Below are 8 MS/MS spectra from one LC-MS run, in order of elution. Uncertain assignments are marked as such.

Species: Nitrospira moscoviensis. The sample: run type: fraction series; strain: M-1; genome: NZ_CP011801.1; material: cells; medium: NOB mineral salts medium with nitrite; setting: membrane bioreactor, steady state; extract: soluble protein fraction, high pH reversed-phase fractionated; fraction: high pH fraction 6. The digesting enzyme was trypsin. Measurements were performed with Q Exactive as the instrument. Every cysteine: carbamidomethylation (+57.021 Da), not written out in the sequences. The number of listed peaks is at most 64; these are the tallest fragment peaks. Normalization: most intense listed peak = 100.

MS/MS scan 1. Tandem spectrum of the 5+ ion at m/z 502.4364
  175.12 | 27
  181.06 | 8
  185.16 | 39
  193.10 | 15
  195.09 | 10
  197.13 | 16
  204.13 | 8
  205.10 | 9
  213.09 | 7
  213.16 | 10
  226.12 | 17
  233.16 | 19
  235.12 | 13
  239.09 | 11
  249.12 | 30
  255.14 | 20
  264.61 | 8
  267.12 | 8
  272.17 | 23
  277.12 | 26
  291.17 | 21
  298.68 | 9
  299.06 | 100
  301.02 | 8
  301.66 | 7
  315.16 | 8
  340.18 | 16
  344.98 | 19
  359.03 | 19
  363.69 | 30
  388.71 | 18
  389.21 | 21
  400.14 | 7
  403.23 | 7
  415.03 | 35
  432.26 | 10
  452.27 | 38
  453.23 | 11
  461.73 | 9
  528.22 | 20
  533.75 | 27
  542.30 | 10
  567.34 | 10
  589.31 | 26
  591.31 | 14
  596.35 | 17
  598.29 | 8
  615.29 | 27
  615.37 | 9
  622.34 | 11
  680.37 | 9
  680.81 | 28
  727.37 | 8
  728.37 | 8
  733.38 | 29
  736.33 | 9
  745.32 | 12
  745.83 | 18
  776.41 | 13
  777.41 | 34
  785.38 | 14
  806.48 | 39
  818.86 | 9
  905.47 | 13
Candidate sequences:
1. LVDSNTQIFEMYGSHGHGKDSGK selected as M+1, 98%
Protein's organism: Nitrospira moscoviensis
Measured neutral mass: 2507.146 Da (M+1 peak)
What each peak is: a2 = 185.16 | y4-NH3++ = 195.09 | y2 = 204.13 | b2 = 213.16 | y3 = 291.17 | y9++ = 461.73 | y11++ = 533.75 | y6 = 591.31 | y12++ = 615.29 | y13++ = 680.81 | y7 = 728.37 | y14-H2O++ = 736.33 | y14++ = 745.32 | y14++ iso1 = 745.83 | y8 = 785.38 | y15++ = 818.86

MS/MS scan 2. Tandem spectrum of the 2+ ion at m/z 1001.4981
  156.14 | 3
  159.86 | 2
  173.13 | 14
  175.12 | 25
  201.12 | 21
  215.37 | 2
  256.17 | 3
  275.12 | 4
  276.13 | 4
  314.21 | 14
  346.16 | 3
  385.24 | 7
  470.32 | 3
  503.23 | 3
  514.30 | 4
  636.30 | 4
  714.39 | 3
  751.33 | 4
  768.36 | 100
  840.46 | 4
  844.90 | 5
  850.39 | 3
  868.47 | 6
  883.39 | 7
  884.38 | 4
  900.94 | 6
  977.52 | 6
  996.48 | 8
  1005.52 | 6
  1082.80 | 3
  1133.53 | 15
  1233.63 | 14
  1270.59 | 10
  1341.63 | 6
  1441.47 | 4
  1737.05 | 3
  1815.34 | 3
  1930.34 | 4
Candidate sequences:
1. TVIAFQAHHIDPAFYDR selected as M+1, 99%
Protein's organism: Nitrospira moscoviensis
Measured neutral mass: 2000.982 Da (M+1 peak)
What each peak is: a2 = 173.13 | y1 = 175.12 | b2 = 201.12 | internal-HH = 275.12 | internal-FQ = 276.13 | b3 = 314.21 | b4 = 385.24 | internal-HHID = 503.23 | b5-H2O = 514.30 | y6-NH3 = 751.33 | y6 = 768.36 | a8 = 840.46 | b8 = 868.47 | y7 = 883.39 | y15++ = 900.94 | y8 = 996.48 | b9 = 1005.52 | y9 = 1133.53 | b11 = 1233.63 | y10 = 1270.59 | y11 = 1341.63

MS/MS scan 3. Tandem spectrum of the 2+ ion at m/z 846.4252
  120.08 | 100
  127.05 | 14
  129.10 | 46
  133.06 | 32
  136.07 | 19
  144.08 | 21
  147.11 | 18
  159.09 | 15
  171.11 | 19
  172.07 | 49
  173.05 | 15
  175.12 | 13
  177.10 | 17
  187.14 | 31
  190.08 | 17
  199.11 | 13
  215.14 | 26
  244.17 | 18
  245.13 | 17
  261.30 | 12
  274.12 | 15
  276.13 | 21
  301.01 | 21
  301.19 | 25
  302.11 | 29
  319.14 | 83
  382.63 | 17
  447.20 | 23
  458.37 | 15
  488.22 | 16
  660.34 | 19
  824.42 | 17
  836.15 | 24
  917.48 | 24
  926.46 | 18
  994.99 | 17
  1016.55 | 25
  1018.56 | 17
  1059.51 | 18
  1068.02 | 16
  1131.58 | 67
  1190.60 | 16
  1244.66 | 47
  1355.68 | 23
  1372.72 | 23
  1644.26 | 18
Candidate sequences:
1. NGFQIDVTRPTWEK selected as M+1, 99%
Protein's organism: Nitrospira moscoviensis
Measured neutral mass: 1690.836 Da (M+1 peak)
What each peak is: imm(F) = 120.08 | y1-H2O = 129.10 | a2 = 144.08 | y1 = 147.11 | imm(W) = 159.09 | internal-PT-CO = 171.11 | b2 = 172.07 | internal-PT = 199.11 | internal-FQ = 276.13 | b3-NH3 = 302.11 | b3 = 319.14 | b4 = 447.20 | y5 = 660.34 | y7 = 917.48 | y8 = 1016.55 | y9 = 1131.58 | y10 = 1244.66 | y11-NH3 = 1355.68 | y11 = 1372.72

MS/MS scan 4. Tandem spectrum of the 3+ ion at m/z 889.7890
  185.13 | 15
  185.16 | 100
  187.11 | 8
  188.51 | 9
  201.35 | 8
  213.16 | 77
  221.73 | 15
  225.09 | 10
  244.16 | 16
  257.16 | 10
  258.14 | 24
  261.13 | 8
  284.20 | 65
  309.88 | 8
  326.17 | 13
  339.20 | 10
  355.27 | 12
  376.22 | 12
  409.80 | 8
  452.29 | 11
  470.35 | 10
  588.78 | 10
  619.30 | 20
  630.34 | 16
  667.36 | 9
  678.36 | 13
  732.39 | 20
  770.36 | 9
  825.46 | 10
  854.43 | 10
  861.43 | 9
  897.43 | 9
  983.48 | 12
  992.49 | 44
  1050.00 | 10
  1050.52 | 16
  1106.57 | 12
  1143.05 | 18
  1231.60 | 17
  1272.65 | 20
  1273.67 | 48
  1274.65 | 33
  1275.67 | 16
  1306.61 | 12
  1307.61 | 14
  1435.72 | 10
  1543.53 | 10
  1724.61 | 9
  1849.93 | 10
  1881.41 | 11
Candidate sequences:
1. VIAVSVDPLDSHKGW(+15.99)ISDINETQK, 35%
2. none of these, 65%
Measured neutral mass: 2666.345 Da
What each peak is: internal-IA = 185.13 | a2 = 185.16 | internal-VS = 187.11 | b2 = 213.16 | internal-SH = 225.09 | y2-H2O = 257.16 | y2-NH3 = 258.14 | b3 = 284.20 | internal-DPL = 326.17 | y3 = 376.22 | b5-H2O = 452.29 | y5 = 619.30 | internal-PLDSHK = 678.36 | y6 = 732.39 | y17-H2O++ = 983.48 | y17++ = 992.49 | y18++ = 1050.00 | y20++ = 1143.05 | y10-H2O = 1231.60 | y11 = 1306.61 | y11 iso1 = 1307.61

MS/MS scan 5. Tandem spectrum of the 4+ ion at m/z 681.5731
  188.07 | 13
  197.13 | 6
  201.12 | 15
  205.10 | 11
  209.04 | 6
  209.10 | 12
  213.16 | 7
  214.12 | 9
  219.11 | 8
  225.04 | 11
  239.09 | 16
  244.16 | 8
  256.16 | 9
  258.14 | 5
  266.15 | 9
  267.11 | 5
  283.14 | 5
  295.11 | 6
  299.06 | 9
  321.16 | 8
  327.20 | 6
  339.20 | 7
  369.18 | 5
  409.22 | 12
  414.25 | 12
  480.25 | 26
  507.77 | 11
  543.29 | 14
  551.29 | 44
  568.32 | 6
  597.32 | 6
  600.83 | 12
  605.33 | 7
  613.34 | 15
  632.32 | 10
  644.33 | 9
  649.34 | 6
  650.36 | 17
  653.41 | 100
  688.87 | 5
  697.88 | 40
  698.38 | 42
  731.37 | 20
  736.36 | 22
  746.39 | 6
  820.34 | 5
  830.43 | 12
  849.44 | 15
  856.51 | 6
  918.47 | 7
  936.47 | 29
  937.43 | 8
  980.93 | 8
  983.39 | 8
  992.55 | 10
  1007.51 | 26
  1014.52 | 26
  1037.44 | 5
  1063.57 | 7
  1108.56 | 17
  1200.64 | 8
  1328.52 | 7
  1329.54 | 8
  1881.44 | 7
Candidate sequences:
1. IKDCDGMYMVDPPHATGALVAAAYR selected as M+1, 90%
Protein's organism: Nitrospira moscoviensis
Measured neutral mass: 2722.263 Da (M+1 peak)
What each peak is: internal-AAA = 214.12 | y2-NH3 = 321.16 | b3-H2O = 339.20 | y3 = 409.22 | y4 = 480.25 | y5 = 551.29 | y12++ = 600.83 | y13++ = 649.34 | y6 = 650.36 | y14-H2O++ = 688.87 | y14++ = 697.88 | y14++ iso1 = 698.38 | y15-H2O++ = 746.39 | b7 = 820.34 | b8 = 983.39 | y10 = 992.55 | y11 = 1063.57 | y12 = 1200.64 | b11 = 1328.52 | b11 iso1 = 1329.54

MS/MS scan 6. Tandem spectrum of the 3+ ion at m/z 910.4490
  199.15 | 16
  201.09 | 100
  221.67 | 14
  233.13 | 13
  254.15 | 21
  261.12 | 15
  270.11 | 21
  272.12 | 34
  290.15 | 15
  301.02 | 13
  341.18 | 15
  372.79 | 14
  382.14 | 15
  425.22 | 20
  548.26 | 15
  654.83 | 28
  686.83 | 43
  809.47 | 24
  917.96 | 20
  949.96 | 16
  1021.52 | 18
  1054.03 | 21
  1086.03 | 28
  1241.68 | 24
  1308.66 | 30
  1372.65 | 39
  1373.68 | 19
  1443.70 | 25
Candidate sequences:
1. AEASSISLALENVAPPRPM(+15.99)THDFMK selected as M+1, 80%
2. AEASSISLALENVAPPRPMTHDFM(+15.99)K selected as M+1, 5%
3. none of these, 15%
The site of the modification is ambiguous.
Protein's organism: Nitrospira moscoviensis
Measured neutral mass: 2728.325 Da (M+1 peak)
What each peak is for the leading candidate: b2 = 201.09 | y2-NH3 = 261.12 | b3 = 272.12 | y3 = 425.22 | y11-CH4SO++ = 654.83 | y11++ = 686.83 | y16-CH4SO++ = 917.96 | y16++ = 949.96 | b21-H2O++ = 1086.03 | y11 = 1372.65

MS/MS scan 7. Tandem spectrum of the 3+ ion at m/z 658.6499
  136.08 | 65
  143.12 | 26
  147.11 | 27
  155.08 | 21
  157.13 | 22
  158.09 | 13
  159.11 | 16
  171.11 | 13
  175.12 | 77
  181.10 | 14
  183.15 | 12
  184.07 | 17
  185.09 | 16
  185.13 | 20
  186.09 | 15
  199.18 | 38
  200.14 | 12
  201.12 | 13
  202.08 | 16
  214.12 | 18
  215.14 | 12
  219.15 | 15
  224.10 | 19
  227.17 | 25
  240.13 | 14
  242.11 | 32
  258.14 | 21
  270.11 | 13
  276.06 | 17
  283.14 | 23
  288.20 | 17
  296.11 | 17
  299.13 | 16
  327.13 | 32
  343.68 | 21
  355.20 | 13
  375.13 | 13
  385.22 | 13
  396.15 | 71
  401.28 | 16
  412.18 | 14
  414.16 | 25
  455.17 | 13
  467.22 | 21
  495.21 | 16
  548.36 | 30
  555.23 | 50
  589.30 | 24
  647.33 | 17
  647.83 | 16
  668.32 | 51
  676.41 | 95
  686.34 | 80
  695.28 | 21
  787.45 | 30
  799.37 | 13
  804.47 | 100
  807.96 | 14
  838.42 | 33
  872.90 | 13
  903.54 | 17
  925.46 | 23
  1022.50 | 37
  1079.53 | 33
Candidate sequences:
1. CYNSAVVVGPSGLLGCYR selected as M+2, 90%
Protein's organism: Nitrospira moscoviensis
Measured neutral mass: 1972.928 Da (M+2 peak)
What each peak is: imm(Y) = 136.08 | y1-NH3 = 158.09 | y1 = 175.12 | internal-GPS-H2O = 224.10 | internal-SAV-H2O = 240.13 | internal-GPS = 242.11 | internal-SAV = 258.14 | a2 = 296.11 | internal-GPSG = 299.13 | internal-PSGL = 355.20 | y4 = 555.23 | y5 = 668.32 | b6 = 695.28 | y7 = 838.42 | y8 = 925.46 | y9 = 1022.50 | y10 = 1079.53

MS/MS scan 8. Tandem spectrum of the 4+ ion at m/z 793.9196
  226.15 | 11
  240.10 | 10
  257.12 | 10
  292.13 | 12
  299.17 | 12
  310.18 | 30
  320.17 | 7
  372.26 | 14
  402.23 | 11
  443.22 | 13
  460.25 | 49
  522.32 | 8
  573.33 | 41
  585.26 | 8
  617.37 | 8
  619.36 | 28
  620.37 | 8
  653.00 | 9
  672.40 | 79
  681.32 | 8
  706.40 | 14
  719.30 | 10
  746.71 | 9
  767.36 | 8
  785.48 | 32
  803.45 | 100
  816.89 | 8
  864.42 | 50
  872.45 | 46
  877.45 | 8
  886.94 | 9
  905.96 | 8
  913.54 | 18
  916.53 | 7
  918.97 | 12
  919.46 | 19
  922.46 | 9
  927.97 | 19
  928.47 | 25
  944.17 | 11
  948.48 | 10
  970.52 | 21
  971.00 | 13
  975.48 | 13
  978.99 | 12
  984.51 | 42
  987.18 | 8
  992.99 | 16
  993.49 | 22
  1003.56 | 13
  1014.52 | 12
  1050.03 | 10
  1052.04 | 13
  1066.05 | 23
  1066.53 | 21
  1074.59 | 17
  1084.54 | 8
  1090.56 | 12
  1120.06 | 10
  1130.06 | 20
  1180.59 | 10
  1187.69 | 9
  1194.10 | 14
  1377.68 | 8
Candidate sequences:
1. YRPIVQDPDSERPSITLYQQIVLPTSR selected as M+1, 90%
Protein's organism: Nitrospira moscoviensis
Measured neutral mass: 3171.649 Da (M+1 peak)
What each peak is: internal-QQ = 257.12 | internal-YQ = 292.13 | b2 = 320.17 | y4-NH3 = 443.22 | y4 = 460.25 | y5 = 573.33 | internal-PDSER = 585.26 | y6 = 672.40 | y7 = 785.48 | b7 = 872.45 | b15++ = 877.45 | y8 = 913.54 | b16-H2O++ = 918.97 | b16-NH3++ = 919.46 | b16++ = 927.97 | b16++ iso1 = 928.47 | b17++ = 984.51 | b18++ = 1066.05 | b9-H2O = 1066.53 | b9 = 1084.54 | b19++ = 1130.06 | b20++ = 1194.10